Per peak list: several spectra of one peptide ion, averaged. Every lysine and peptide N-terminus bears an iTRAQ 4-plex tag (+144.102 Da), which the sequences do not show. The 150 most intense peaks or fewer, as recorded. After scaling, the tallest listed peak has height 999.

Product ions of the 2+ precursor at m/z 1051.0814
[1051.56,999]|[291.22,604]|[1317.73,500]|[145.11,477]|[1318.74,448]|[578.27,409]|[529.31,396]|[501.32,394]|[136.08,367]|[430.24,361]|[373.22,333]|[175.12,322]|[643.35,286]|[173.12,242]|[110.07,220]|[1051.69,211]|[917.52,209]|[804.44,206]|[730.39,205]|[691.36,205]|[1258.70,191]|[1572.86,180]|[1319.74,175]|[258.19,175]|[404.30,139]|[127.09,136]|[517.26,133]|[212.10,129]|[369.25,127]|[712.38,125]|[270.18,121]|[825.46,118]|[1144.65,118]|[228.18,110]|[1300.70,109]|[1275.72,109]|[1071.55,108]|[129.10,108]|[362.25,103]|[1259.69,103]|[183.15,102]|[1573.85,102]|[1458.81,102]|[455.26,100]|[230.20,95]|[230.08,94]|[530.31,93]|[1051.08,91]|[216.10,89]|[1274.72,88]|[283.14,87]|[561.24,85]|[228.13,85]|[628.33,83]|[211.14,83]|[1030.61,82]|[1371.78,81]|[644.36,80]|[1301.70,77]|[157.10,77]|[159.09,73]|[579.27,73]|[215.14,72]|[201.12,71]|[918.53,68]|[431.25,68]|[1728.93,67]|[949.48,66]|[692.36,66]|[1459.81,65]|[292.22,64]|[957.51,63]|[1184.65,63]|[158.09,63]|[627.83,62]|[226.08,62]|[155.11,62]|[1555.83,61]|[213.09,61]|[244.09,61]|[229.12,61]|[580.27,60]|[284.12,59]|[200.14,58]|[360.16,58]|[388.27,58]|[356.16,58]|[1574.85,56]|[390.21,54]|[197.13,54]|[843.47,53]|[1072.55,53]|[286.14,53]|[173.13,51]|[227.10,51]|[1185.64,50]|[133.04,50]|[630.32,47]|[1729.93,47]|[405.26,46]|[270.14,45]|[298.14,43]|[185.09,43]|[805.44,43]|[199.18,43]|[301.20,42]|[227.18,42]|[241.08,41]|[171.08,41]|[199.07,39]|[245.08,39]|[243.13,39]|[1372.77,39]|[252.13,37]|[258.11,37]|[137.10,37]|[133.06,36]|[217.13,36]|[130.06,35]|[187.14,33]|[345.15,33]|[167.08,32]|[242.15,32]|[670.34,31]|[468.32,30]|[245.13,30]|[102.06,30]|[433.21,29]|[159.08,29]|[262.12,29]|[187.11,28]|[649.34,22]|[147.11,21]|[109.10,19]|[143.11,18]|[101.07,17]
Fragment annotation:
ion	m/z
whole tag	145.11
y5	578.27
b4	529.31
a4	501.32
b3	430.24
b2	373.22
y1	175.12
b5	643.35
y8	917.52
y7	804.44
b6	730.39
y6	691.36
y11	1258.70
y14	1572.86
b1	258.19
b6-18	712.38
b7-18	825.46
y10	1144.65
b9	1071.55
int GV-28	129.10
y11 isotope	1259.69
y14 isotope	1573.85
y13	1458.81
int LNNI	455.26
a1	230.20
b4 isotope	530.31
precursor^2+	1051.08
int TN	216.10
y5-17	561.24
int LN	228.13
y9	1030.61
y12	1371.78
b5 isotope	644.36
int GV	157.10
y5 isotope	579.27
int SL	201.12
y8 isotope	918.53
b3 isotope	431.25
y16	1728.93
y6 isotope	692.36
y13 isotope	1459.81
b8	957.51
b10	1184.65
y1-17	158.09
y14-17	1555.83
int LN-28	200.14
y14 2nd isotope	1574.85
y3	390.21
b7	843.47
b9 isotope	1072.55
int SL-28	173.13
b10 isotope	1185.64
y16 isotope	1729.93
y7 isotope	805.44
int IL-28	199.18
int IL	227.18
y12 isotope	1372.77
Ranked matches:
* IDGVNSLNNILLIGMTNR 0.99
PTMs: only the fixed ones
Chemical formula: C87[13C]3H157N26[15N]O28S
Monoisotopic mass: 2100.1483 Da
Order not shown by the fragments: G14-M15, T16-N17

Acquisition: Biological source: Plasmodium falciparum. Method used for fragmentation: HCD.